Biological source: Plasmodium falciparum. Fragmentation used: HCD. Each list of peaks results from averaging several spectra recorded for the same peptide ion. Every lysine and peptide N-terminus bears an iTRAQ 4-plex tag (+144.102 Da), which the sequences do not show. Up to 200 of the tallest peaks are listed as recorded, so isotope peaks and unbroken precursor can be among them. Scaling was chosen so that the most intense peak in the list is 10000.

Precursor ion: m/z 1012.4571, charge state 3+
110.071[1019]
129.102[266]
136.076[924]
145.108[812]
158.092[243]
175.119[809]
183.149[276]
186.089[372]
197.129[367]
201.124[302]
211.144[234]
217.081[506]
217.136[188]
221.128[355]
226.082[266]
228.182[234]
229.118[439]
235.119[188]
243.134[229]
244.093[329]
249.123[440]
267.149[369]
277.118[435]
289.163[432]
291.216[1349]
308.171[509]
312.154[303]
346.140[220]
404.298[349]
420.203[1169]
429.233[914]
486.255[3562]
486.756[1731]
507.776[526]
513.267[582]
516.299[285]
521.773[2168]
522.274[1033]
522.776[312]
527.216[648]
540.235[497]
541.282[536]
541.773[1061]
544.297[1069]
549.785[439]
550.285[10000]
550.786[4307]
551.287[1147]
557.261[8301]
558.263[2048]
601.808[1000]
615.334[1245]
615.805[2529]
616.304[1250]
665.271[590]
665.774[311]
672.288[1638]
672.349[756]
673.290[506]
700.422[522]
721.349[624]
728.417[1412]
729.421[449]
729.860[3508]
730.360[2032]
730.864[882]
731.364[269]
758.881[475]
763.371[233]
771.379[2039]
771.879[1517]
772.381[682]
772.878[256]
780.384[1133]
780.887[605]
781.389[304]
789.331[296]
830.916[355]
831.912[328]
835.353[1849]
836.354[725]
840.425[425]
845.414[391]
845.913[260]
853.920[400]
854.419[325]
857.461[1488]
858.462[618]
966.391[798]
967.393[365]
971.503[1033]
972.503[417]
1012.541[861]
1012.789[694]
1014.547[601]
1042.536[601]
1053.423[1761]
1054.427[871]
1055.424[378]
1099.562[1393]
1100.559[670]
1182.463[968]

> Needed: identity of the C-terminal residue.
R = arginine.

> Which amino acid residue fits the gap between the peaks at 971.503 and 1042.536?
Measured gap 71.033 versus residue mass 71.037: a match to alanine (A).

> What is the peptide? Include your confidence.
- RNEALENAGMLDTFFESMYDHMNR | very strong, 99%

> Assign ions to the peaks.
mz,ion
110.071,immonium H
136.076,immonium Y
145.108,intact tag
158.092,y1-NH3
175.119,y1
186.089,int. NA
201.124,int. LD-CO
217.081,int. DT
221.128,int. TF-CO
226.082,int. NE-H2O
229.118,int. LD
243.134,int. LE
244.093,int. NE
249.123,int. TF
277.118,int. FE
289.163,y2
308.171,b4++
420.203,y3
429.233,b6++
486.255,b7++
486.756,b7++ iso1
516.299,a3
521.773,b8++
522.274,b8++ iso1
522.776,b8++ iso2
527.216,y8++
540.235,y4-NH3
541.282,b9-H2O++
541.773,b9-NH3++
544.297,b3
550.285,b9++
550.786,b9++ iso1
551.287,b9++ iso2
557.261,y4
558.263,y4 iso1
615.334,b4
615.805,b10++
616.304,b10++ iso1
665.271,y10++
665.774,y10++ iso1
672.288,y5
672.349,b11++
673.290,y5 iso1
700.422,a5
721.349,b12-NH3++
728.417,b5
729.421,b5 iso1
729.860,b12++
730.360,b12++ iso1
730.864,b12++ iso2
731.364,b12++ iso3
771.379,b13-H2O++
771.879,b13-H2O++ iso1
772.381,b13-H2O++ iso2
772.878,b13-H2O++ iso3
780.384,b13++
780.887,b13++ iso1
781.389,b13++ iso2
789.331,y12++
835.353,y6
836.354,y6 iso1
853.920,b14++
854.419,b14++ iso1
857.461,b6
858.462,b6 iso1
966.391,y7
967.393,y7 iso1
971.503,b7
972.503,b7 iso1
1014.547,a8
1042.536,b8
1053.423,y8
1054.427,y8 iso1
1055.424,y8 iso2
1099.562,b9
1100.559,b9 iso1
1182.463,y9

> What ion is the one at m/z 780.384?
Ion: b13++. m/z: 780.384. Corresponds to the first 13 residues (RNEALENAGMLDT), charge 2+.

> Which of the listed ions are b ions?
b3, b4, b5, b6, b7, b8, b9, b10, b11, b12, b13 and b14.